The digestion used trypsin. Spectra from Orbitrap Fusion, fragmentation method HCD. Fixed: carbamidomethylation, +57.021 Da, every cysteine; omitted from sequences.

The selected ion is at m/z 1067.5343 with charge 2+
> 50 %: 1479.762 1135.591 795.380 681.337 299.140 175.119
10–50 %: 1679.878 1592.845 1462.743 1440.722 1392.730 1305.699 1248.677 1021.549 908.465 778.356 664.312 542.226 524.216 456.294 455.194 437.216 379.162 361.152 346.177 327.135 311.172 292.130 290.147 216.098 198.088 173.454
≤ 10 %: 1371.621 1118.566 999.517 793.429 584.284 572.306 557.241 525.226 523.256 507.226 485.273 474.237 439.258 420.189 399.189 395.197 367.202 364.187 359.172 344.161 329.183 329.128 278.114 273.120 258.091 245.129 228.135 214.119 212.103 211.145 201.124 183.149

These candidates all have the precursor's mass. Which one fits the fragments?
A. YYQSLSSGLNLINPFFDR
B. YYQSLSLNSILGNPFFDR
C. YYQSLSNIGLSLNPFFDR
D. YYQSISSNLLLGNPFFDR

The peptide is YYQSLSSGLNLINPFFDR (A). Count of matched b and y ions: 18 for A, 13 for B, 14 for C and 14 for D.

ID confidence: 0.99
Fragment matches:
* 175.119 = y1
* 290.147 = y2
* 437.216 = y3
* 584.284 = y4
* 681.337 = y5
* 795.380 = y6
* 908.465 = y7
* 1021.549 = y8
* 1135.591 = y9
* 1248.677 = y10
* 1305.699 = y11
* 1392.730 = y12
* 1479.762 = y13
* 1592.845 = y14
* 1679.878 = y15
* 327.135 = b2
* 455.194 = b3
* 542.226 = b4
* 273.120 = y2-NH3
* 420.189 = y3-NH3
* 664.312 = y5-NH3
* 778.356 = y6-NH3
* 1118.566 = y9-NH3
* 1462.743 = y13-NH3
* 524.216 = b4-H2O
* 299.140 = a2
* 198.088 = internal QS-H2O
* 201.124 = internal SL
* 212.103 = internal NP
* 216.098 = internal QS
* 228.135 = internal LN
* 245.129 = internal PF
* 292.130 = internal YQ
* 311.172 = internal QSL-H2O
* 329.183 = internal QSL
* 359.172 = internal NPF
* 361.152 = internal YQS-H2O
* 379.162 = internal YQS
* 507.226 = internal PFFD